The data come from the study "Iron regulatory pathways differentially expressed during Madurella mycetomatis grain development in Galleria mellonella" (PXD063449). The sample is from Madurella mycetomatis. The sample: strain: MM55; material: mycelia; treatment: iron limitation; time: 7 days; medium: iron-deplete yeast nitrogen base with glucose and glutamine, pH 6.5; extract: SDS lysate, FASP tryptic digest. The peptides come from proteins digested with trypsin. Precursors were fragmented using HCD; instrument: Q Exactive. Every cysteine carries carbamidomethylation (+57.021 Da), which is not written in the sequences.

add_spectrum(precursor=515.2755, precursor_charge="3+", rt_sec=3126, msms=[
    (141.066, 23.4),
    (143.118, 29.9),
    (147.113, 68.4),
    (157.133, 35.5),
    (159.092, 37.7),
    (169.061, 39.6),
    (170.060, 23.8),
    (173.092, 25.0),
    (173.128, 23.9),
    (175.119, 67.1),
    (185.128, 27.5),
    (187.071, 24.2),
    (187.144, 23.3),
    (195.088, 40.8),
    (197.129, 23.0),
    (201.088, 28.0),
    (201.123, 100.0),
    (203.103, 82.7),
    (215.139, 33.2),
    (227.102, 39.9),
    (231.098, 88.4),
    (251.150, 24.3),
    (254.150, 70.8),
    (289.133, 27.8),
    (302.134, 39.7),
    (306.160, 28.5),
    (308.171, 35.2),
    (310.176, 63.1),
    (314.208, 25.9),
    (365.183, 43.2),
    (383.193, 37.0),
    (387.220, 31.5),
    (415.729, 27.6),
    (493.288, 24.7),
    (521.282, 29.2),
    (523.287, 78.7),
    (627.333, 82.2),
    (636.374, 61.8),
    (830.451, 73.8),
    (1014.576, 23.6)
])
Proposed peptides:
* EGITEALGHLGGVYK, probability 0.99
PTMs: none
Elemental formula: C69H110N18O22
Monoisotopic mass: 1542.8042 Da
Intensity explained: 35%
Bond coverage: 8 of 14
Neutral mass: 1542.805 Da
Fragment matches: 147.113 is y1; 169.061 is b2-H2O; 187.071 is b2; 302.134 is internal TEA; 308.171 is internal LGH; 310.176 is y2; 383.193 is b4-H2O; 387.220 is y7^2+; 415.729 is y8^2+; 523.287 is y5; 636.374 is y6; 830.451 is y8; 1014.576 is y10